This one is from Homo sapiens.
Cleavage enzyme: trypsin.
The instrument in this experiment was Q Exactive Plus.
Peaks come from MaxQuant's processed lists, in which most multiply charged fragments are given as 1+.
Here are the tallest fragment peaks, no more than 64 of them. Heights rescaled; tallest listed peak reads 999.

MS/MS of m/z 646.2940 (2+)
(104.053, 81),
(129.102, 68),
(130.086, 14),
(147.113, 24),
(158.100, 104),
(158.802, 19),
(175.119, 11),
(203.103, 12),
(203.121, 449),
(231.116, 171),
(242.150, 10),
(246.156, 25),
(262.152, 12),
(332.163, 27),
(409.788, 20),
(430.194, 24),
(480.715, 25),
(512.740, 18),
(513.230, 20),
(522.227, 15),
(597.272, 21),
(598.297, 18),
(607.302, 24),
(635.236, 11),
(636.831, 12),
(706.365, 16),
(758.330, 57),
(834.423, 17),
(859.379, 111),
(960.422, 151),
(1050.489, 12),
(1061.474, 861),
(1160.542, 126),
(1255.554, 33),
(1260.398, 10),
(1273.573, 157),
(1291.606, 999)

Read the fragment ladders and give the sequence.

The 2+ precursor at m/z 646.2940 corresponds to a neutral mass of 1290.573 Da.

y series, read from the C-terminus, starting from water plus a proton (19.018):
y1 147.113: +128.095 = K
y(n) 598.297: +451.184 = an unresolved gap
y(n) 758.330: +160.033 = C(+57.02)
y(n) 859.379: +101.049 = T
y(n) 960.422: +101.043 = T
y(n) 1061.474: +101.052 = T
y(n) 1160.542: +99.068 = V
Last y -> MH+ (whole peptide): 131.04 = M

b series, read from the N-terminus, beginning at a proton (1.007):
b2 231.116: +230.109 = a gap, perhaps E + T, or M + V
b3 332.163: +101.047 = T

Partial sequence: MVTTTC[Carbamidomethyl][gap 451.184]K.

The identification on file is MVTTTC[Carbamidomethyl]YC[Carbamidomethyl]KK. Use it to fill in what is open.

451.184 = YC[Carbamidomethyl]K (calculated 451.189)
Total: 1290.577 Da calculated, 1290.573 Da from the precursor.

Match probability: 99%
Interpreted peaks: y8 1061.47 | a2 203.12 | b2 231.12 | y7 960.42 | y9 1160.54 | y6 859.38 | immonium M 104.05 | y1-H2O 129.10 | y5 758.33 | b3 332.16 | y7 2+ 480.72 | y6 2+ 430.19 | y1 147.11 | y4 598.30 | y1-NH3 130.09 | TT internal 203.10